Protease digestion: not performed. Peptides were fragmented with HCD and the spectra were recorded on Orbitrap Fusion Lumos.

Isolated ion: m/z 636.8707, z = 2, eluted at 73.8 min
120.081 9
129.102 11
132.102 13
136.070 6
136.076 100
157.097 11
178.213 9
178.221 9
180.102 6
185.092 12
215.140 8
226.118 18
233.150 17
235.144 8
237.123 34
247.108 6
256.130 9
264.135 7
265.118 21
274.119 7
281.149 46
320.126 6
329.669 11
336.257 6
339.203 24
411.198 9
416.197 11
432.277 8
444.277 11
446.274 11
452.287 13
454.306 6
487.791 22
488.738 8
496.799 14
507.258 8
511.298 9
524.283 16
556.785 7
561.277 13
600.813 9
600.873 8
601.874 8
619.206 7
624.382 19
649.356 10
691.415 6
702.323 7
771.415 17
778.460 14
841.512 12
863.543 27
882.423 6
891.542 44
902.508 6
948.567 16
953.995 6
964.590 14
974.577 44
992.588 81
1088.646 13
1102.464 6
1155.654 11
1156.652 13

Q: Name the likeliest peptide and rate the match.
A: SPAVRLPGITYV
ID confidence: 99%
Also possible: none close

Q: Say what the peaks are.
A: 136.076 Y immonium; 157.097 a2; 185.092 b2; 215.140 int IT; 237.123 int TY-CO; 247.108 int TY-H2O; 256.130 b3; 265.118 int TY; 281.149 y2; 446.274 b9++; 487.791 b10-H2O++; 496.799 b10++; 511.298 b5; 624.382 b6; 649.356 y6; 778.460 b8; 863.543 a9; 891.542 b9; 964.590 a10; 974.577 b10-H2O; 992.588 b10; 1088.646 y10; 1155.654 b11; 1156.652 b11 13C

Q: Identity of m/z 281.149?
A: The peak at m/z 281.149 belongs to y2, i.e. the last 2 residues (YV), charge 1+.

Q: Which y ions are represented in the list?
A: y2, y6 and y10.

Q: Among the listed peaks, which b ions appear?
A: b2, b3, b5, b6, b8, b9, b10 and b11.